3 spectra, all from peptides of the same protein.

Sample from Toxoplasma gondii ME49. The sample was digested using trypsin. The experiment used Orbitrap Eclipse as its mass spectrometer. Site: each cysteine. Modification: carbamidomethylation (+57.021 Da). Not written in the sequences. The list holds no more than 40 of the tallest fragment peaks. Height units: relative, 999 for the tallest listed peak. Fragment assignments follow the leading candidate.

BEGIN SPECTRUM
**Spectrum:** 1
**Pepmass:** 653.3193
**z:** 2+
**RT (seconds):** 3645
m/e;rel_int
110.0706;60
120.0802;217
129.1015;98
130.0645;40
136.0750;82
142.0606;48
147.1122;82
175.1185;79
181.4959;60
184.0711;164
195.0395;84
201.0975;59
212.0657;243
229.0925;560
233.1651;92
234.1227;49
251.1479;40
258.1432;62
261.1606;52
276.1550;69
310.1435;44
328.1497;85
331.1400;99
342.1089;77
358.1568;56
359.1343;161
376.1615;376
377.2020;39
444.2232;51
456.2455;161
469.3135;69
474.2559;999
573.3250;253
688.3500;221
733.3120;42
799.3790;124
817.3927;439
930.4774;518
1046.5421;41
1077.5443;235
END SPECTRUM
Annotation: 147.11 [y1], 276.16 [y2], 377.20 [y3], 474.26 [y4], 573.33 [y5], 688.35 [y6], 817.39 [y7], 930.48 [y8], 1077.54 [y9], 229.09 [b2], 376.16 [b3], 733.31 [b6], 129.10 [y1-H2O], 258.14 [y2-H2O], 456.25 [y4-H2O], 799.38 [y7-H2O], 212.07 [b2-NH3], 359.13 [b3-NH3], 201.10 [a2], 233.17 [internal FL-CO], 261.16 [internal FL], 328.15 [internal PTE], 120.08 [imm F]
Call: NNFLEDVPTEK [0.99]

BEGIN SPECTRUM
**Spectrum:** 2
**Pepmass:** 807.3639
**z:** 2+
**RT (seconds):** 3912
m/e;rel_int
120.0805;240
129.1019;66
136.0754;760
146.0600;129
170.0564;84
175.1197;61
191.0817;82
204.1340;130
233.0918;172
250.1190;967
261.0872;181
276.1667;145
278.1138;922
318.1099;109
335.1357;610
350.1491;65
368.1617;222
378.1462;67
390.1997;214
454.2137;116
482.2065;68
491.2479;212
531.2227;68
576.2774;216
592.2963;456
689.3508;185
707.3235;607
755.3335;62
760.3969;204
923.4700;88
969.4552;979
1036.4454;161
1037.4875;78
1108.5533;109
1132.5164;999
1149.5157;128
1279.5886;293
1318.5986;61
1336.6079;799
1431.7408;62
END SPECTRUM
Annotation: 204.13 [y2], 390.20 [y4], 491.25 [y5], 592.30 [y6], 707.32 [y7], 969.46 [y9], 1132.52 [y10], 1279.59 [y11], 1336.61 [y12], 278.11 [b2], 335.14 [b3], 482.21 [b4], 129.10 [y1-H2O], 1318.60 [y12-H2O], 261.09 [b2-NH3], 318.11 [b3-NH3], 250.12 [a2], 368.16 [internal YGF], 531.22 [internal YGFY], 120.08 [imm F], 136.08 [imm Y]
Call: NYGFYYVDTTGEGK [0.99]

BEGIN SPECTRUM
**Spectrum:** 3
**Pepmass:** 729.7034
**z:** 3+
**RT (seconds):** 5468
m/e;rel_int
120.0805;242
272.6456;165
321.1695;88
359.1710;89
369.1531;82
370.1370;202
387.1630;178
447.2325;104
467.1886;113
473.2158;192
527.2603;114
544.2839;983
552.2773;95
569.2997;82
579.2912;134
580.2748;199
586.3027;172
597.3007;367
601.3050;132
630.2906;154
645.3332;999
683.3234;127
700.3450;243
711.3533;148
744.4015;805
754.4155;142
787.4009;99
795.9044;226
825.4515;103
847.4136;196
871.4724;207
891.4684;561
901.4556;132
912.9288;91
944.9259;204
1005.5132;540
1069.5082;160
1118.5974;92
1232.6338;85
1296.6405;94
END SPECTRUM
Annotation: 447.23 [y4], 544.28 [y5], 272.65 [y5(2+)], 645.33 [y6], 744.40 [y7], 891.47 [y8], 1005.51 [y9], 1118.60 [y10], 1232.63 [y11], 795.90 [y15(2+)], 387.16 [b4], 597.30 [b6], 1069.51 [b11], 1296.64 [b13], 527.26 [y5-NH3], 369.15 [b4-H2O], 370.14 [b4-NH3], 467.19 [b5-NH3], 579.29 [b6-H2O], 580.27 [b6-NH3], 359.17 [a4], 473.22 [internal PGGFN], 586.30 [internal PGGFNL], 120.08 [imm F]
Call: QSGNPLPGGFNLNFVTPSGQR [0.99]

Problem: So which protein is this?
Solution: Apical membrane antigen AMA1 (TGME49_255260, S8GKS3).

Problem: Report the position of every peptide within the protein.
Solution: NNFLEDVPTEK (136-146), QSGNPLPGGFNLNFVTPSGQR (150-170), NYGFYYVDTTGEGK (370-383).

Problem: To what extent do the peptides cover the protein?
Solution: The covered part amounts to 46 of 569 residues (8%).